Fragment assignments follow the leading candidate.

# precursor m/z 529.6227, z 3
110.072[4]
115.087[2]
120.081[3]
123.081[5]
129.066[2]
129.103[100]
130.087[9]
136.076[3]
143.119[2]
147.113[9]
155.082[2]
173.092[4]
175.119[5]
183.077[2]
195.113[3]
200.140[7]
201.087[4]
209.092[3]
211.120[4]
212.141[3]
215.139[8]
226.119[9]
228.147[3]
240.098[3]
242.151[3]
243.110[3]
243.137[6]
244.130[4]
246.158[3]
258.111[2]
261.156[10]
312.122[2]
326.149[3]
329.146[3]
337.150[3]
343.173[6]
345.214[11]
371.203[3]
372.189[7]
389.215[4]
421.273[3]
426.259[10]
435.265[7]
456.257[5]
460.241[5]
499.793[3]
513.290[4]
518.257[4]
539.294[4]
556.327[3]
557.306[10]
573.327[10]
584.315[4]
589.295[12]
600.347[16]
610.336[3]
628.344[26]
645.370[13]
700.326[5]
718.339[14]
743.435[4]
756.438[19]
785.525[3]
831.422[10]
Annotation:
147.11  y1
261.16  y2
389.22  y3
195.11  y3²⁺
518.26  y4
589.30  y5
718.34  y6
831.42  y7
228.15  b2
343.17  b3
456.26  b4
557.31  b5
628.34  b6
756.44  b7
435.27  b8²⁺
129.10  y1-H2O
130.09  y1-NH3
244.13  y2-NH3
371.20  y3-H2O
372.19  y3-NH3
700.33  y6-H2O
211.12  b2-NH3
326.15  b3-NH3
539.29  b5-H2O
610.34  b6-H2O
426.26  b8-H2O²⁺
600.35  a6
155.08  int TA-H2O
173.09  int TA
183.08  int EA-H2O
200.14  int AK
201.09  int EA
215.14  int LT
240.10  int EQ-H2O
243.11  int QN
243.14  int LE
258.11  int EQ
329.15  int AEQ
First choice: ARDLTAKLEAEQNK
Confidence: 99%
PTMs: none; Elemental formula: C66H115N21O24; Monoisotopic mass: 1585.8424 Da; Intensity explained: 75%; Cleavages seen: 12 of 13; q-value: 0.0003; From protein: OmpA-like domain-containing protein (NITMOv2_2507, A0A0K2GD97); Protein positions: 180-193; Species: Nitrospira moscoviensis; Precursor neutral mass: 1585.846 Da; Residues whose order the peaks leave open: A1-R2

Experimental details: The sample material stems from Nitrospira moscoviensis. Sample details: strain: M-1; genome: NZ_CP011801.1; material: cells; medium: NOB mineral salts medium with nitrite; setting: membrane bioreactor, steady state; extract: membrane protein fraction (DDM solubilised). Proteolysis was carried out with trypsin. Instrument = Q Exactive.